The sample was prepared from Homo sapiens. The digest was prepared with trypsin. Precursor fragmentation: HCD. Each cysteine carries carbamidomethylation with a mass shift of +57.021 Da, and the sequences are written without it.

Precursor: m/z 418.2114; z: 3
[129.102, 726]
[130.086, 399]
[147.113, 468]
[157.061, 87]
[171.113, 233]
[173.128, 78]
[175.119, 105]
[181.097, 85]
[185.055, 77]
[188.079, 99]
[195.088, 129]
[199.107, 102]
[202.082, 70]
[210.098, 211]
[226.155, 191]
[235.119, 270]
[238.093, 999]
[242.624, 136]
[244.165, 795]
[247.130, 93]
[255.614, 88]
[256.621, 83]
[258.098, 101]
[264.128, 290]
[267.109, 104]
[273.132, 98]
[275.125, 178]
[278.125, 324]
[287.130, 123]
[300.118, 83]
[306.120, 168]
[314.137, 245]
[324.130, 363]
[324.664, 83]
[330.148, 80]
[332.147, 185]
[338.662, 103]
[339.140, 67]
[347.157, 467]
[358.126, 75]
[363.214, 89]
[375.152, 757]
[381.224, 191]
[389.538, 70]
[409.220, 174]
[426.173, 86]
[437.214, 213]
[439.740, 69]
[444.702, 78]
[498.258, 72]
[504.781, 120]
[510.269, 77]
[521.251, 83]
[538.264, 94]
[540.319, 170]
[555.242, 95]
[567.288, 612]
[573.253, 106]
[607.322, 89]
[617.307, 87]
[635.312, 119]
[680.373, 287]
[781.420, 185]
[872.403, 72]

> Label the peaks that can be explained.
147.11 y1, 244.17 y2, 381.22 y3, 510.27 y4, 567.29 y5, 680.37 y6, 781.42 y7, 439.74 y8(2+), 238.09 b2, 375.15 b3, 188.08 b3(2+), 573.25 b5, 287.13 b5(2+), 872.40 b8, 129.10 y1-H2O, 130.09 y1-NH3, 226.16 y2-H2O, 363.21 y3-H2O, 555.24 b5-H2O, 278.13 b5-H2O(2+), 210.10 a2, 347.16 a3, 171.11 LG internal, 181.10 PT-H2O internal, 199.11 PT internal, 235.12 HP internal, 247.13 HH-CO internal, 267.11 EH internal, 275.13 HH internal, 306.12 GEH-H2O internal, 324.13 GEH internal, 437.21 LGEH internal, 498.26 PTLGE internal, 635.31 PTLGEH internal

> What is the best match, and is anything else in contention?
(carb)-GHHPTLGEHPK
P(correct): 99%

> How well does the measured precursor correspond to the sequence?
Compared with the calculated m/z (418.2109), the error amounts to +1.2 ppm.

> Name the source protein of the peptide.
EGF domain-specific O-linked N-acetylglucosamine transferase (EOGT, Q5NDL2), residues 480 to 490.